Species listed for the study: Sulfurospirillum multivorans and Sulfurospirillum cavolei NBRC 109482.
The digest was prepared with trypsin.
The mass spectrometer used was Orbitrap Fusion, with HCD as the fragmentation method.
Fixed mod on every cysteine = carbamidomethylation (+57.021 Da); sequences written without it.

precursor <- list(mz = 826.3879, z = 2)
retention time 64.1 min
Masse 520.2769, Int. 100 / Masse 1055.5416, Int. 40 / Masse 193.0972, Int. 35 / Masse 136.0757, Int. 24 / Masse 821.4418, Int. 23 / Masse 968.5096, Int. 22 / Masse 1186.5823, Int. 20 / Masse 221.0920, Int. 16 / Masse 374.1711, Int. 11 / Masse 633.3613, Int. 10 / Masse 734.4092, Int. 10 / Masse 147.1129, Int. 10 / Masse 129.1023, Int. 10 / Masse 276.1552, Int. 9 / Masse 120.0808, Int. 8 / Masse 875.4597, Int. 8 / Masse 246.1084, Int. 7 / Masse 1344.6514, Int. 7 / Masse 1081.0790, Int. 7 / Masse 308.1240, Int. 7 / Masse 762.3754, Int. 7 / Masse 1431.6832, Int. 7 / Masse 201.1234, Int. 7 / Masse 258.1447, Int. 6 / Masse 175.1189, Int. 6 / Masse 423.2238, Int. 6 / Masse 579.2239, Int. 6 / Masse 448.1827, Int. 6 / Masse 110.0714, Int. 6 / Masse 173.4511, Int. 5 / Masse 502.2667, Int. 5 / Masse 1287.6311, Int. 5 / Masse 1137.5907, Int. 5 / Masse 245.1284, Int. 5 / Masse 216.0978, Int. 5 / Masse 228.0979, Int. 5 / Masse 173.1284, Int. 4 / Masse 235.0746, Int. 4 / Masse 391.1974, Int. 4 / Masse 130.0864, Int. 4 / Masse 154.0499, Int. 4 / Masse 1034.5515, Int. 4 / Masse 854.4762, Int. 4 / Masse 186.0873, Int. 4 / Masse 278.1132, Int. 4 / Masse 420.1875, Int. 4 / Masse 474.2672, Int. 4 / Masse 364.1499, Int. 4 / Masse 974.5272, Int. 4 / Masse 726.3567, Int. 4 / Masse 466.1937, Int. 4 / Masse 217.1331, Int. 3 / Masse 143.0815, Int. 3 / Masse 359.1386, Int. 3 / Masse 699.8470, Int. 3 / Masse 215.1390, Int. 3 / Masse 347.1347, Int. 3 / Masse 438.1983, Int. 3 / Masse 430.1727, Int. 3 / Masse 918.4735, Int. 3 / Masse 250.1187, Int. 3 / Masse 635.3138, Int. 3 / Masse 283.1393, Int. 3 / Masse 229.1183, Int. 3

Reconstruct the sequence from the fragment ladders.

Precursor neutral mass is 1650.761 Da (m/z 826.3879, charge state 2+).

y series | from C-terminus | start H2O + H+ (19.018):
y1 147.1129: +128.0951 = K
y2 276.1552: +129.0423 = E
y3 423.2238: +147.0686 = F
y4 520.2769: +97.0531 = P
y5 633.3613: +113.0844 = L/I
y6 734.4092: +101.0479 = T
y7 821.4418: +87.0326 = S
y8 968.5096: +147.0678 = F
y9 1055.5416: +87.0320 = S
y10 1186.5823: +131.0407 = M
y11 1287.6311: +101.0488 = T
y12 1344.6514: +57.0203 = G
y13 1431.6832: +87.0318 = S
Difference between MH+ and the last y ion: 220.09 = possibly G + Y

b series | from N-terminus | start H+ (1.007):
b2 221.0920: +220.0847 = possibly G + Y
b3 308.1240: +87.0320 = S
b5 466.1937: +158.0697 = possibly A + S, or G + T

That gives {220.0847}SGTMSFSTLPFEK; these steps do not settle the rest. Leu and Ile weigh the same, so both are written L.

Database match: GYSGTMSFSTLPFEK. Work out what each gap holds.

220.0847: GY, 220.085 by calculation
Calculated mass 1650.760 Da; observed 1650.761 Da.

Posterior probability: 99%
Labelled peaks: {"120.0808": "F immonium", "129.1023": "y1-H2O", "130.0864": "y1-NH3", "136.0757": "Y immonium", "147.1129": "y1", "193.0972": "a2", "215.1390": "int. TL", "217.1331": "int. PF-CO", "221.0920": "b2", "228.0979": "int. SGT-H2O", "245.1284": "int. PF", "246.1084": "int. SGT", "258.1447": "y2-H2O", "276.1552": "y2", "308.1240": "b3", "347.1347": "b4-H2O", "374.1711": "int. PFE", "423.2238": "y3", "438.1983": "a5", "448.1827": "b5-H2O", "466.1937": "b5", "502.2667": "y4-H2O", "520.2769": "y4", "579.2239": "b6-H2O", "633.3613": "y5", "635.3138": "y11-H2O²⁺", "734.4092": "y6", "821.4418": "y7", "968.5096": "y8", "1055.5416": "y9", "1186.5823": "y10", "1287.6311": "y11", "1344.6514": "y12", "1431.6832": "y13"}